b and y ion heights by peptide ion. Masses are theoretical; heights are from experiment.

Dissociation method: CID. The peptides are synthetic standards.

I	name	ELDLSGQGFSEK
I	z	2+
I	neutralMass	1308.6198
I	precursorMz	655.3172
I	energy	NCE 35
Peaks
243.134 37 "b2"
276.155 30 "y2"
348.172 1 "y6++"
358.161 101 "b3"
363.187 338 "y3"
420.198 6 "y8++"
471.245 81 "b4"
476.740 85 "y9++"
510.256 79 "y4"
534.254 68 "y10++"
558.277 131 "b5"
567.277 450 "y5"
590.796 17 "y11++"
615.298 28 "b6"
695.336 100 "y6"
743.357 76 "b7"
752.357 775 "y7"
800.378 17 "b8"
839.389 999 "y8"
947.447 105 "b9"
952.473 153 "y9"
1034.479 14 "b10"
1067.500 234 "y10"
1163.521 35 "b11"

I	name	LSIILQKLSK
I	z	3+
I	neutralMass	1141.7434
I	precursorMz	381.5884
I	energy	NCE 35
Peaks
147.113 4 "y1"
174.118 7 "y3++"
201.123 113 "b2"
234.145 6 "y2"
238.166 3 "y4++"
302.195 3 "y5++"
314.207 6 "b3"
347.229 18 "y3"
358.737 31 "y6++"
398.768 2 "b7++"
415.279 119 "y7++"
427.292 7 "b4"
455.310 2 "b8++"
471.821 999 "y8++"
475.324 6 "y4"
498.826 4 "b9++"
515.337 993 "y9++"
540.376 1 "b5"
603.382 6 "y5"
668.434 1 "b6"
716.466 13 "y6"
796.529 3 "b7"
829.551 5 "y7"

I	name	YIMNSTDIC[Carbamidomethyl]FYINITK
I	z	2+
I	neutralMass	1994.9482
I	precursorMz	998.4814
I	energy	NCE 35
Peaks
361.245 49 "y3"
408.195 28 "b3"
475.287 250 "y4"
522.238 50 "b4"
586.313 8 "y9++"
588.372 171 "y5"
609.270 62 "b5"
694.350 12 "y11++"
710.318 29 "b6"
737.866 21 "y12++"
751.435 293 "y6"
794.887 34 "y13++"
825.345 126 "b7"
860.408 500 "y14++"
898.503 262 "y7"
938.429 194 "b8"
1058.534 999 "y8"
1098.459 68 "b9"
1171.618 340 "y9"
1245.528 108 "b10"
1286.645 372 "y10"
1387.693 313 "y11"
1408.591 104 "b11"
1474.725 259 "y12"
1521.675 161 "b12"
1588.768 240 "y13"
1635.718 31 "b13"
1719.808 127 "y14"
1748.802 92 "b14"
1832.892 17 "y15"
1849.850 33 "b15"

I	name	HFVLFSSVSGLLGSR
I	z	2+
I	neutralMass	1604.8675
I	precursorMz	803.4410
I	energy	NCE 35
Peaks
262.151 13 "y2"
285.135 408 "b2"
319.172 73 "y3"
345.201 2 "y7++"
384.203 227 "b3"
432.257 99 "y4"
438.251 14 "y9++"
459.248 18 "b8++"
497.287 266 "b4"
531.274 57 "b10++"
545.341 71 "y5"
555.301 32 "y11++"
602.362 353 "y6"
644.355 384 "b5"
644.358 384 "b12++"
661.377 41 "y13++"
689.394 587 "y7"
716.385 41 "b14++"
731.388 216 "b6"
788.462 270 "y8"
818.420 75 "b7"
875.495 394 "y9"
917.488 205 "b8"
962.527 831 "y10"
1004.520 222 "b9"
1061.542 43 "b10"
1109.595 885 "y11"
1174.625 117 "b11"
1222.679 842 "y12"
1287.710 156 "b12"
1321.747 999 "y13"
1344.731 33 "b13"
1431.763 42 "b14"
1468.816 163 "y14"

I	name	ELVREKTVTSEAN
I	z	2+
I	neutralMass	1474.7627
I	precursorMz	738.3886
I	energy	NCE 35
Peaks
243.134 17 "b2"
420.173 35 "y4"
478.282 34 "b8++"
498.303 181 "b4"
521.220 305 "y5"
567.791 56 "y10++"
572.322 93 "b10++"
617.325 118 "y11++"
620.289 102 "y6"
627.346 359 "b5"
636.843 299 "b11++"
672.362 999 "b12++"
673.867 155 "y12++"
721.336 564 "y7"
755.441 453 "b6"
849.431 21 "y8"
856.489 167 "b7"
955.557 834 "b8"
978.474 39 "y9"
1056.605 245 "b9"
1134.575 14 "y10"
1143.637 78 "b10"
1233.643 21 "y11"
1343.717 92 "b12"